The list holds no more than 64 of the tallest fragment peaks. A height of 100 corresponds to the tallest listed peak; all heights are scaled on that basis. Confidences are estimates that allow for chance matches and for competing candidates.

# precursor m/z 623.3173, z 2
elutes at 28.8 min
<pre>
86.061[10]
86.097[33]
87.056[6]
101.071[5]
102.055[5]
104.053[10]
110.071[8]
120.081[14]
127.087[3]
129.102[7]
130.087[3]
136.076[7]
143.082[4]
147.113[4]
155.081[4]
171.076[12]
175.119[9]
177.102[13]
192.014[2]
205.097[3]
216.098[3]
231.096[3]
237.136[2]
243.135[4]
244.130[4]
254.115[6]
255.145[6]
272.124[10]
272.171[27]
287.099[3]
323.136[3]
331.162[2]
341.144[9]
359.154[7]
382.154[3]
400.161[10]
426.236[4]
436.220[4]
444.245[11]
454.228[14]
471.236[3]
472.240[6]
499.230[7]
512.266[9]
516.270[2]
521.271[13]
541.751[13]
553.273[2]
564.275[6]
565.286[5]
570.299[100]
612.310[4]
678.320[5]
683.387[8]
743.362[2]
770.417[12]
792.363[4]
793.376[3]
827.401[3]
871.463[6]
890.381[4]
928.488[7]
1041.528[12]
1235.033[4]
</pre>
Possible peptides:
1) GFP[+15.9949]GTSLPGPSGR - 90%
Elemental formula: C54H84N16O18
Calculated monoisotopic mass: 1244.6150 Da
Error: +4.1 ppm
Share of listed intensity explained: 54%
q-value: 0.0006
Neutral mass: 1244.620 Da
Residues the ladder does not order: G1-F2, P8-G12
Peak identities:
570.299 y6
86.097 imm(L/I)
120.081 imm(F)
177.102 a2
521.271 y11^2+
1041.528 y11
770.417 y8
171.076 internal-P[+15.9949]G
272.124 internal-P[+15.9949]GT
175.119 y1
512.266 y11-18^2+
683.387 y7
928.488 y10
359.154 internal-P[+15.9949]GTS
472.240 internal-P[+15.9949]GTSL
254.115 internal-P[+15.9949]GT-18
871.463 y9
143.082 internal-P[+15.9949]G-28
155.081 internal-PG
205.097 b2
127.087 internal-PG-28
553.273 y6-17

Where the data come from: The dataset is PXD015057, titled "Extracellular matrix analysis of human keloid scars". Sample origin: Homo sapiens. Recorded for this sample: material: dermis (de-epithelialized skin); extract: 0.5 M sodium chloride (loosely bound ECM fraction). Cleaved with trypsin. What were the spectra measured on? Q Exactive.